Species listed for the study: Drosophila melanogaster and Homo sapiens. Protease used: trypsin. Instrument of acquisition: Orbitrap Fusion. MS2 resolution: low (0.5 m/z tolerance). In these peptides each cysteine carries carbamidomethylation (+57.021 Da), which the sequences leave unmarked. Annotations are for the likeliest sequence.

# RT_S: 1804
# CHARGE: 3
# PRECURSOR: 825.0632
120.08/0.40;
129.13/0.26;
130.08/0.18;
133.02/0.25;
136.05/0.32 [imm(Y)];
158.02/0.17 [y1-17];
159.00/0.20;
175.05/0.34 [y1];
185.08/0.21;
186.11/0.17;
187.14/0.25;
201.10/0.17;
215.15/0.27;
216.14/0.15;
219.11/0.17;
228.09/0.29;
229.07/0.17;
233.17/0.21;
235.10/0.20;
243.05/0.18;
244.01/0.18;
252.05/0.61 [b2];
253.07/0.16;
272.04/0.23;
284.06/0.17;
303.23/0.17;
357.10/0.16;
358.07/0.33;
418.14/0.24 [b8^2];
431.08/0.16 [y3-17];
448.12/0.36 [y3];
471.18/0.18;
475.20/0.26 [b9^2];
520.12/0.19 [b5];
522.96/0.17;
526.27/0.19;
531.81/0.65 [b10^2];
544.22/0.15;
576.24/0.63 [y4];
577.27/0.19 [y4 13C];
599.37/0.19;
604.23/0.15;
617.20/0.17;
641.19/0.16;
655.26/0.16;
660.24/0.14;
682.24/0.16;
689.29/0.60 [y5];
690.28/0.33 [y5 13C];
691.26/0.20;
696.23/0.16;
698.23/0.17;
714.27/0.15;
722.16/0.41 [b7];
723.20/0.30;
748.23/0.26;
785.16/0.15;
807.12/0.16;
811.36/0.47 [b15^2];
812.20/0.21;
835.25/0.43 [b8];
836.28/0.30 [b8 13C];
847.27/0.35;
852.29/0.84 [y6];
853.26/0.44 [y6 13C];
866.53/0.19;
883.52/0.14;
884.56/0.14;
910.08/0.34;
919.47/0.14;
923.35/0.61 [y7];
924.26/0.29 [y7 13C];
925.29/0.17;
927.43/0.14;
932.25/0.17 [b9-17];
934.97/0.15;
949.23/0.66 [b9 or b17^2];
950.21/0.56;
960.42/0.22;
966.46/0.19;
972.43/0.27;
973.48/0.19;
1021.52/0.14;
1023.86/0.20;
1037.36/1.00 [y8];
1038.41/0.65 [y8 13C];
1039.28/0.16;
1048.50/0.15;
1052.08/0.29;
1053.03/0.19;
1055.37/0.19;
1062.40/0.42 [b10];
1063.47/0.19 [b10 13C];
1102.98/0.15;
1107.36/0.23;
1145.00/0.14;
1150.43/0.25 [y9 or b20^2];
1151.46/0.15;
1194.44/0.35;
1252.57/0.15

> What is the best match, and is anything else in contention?
HNPGNSDINLCTLNAYIQCLR (prob. 99%)

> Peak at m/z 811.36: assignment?
The peak at m/z 811.36 is assigned to b15^2, which represents the first 15 residues (HNPGNSDINLCTLNA), charge 2+.

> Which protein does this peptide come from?
Integrator complex subunit 1 (IntS1, Q9W1C5, Drosophila melanogaster), residues 1973 to 1993.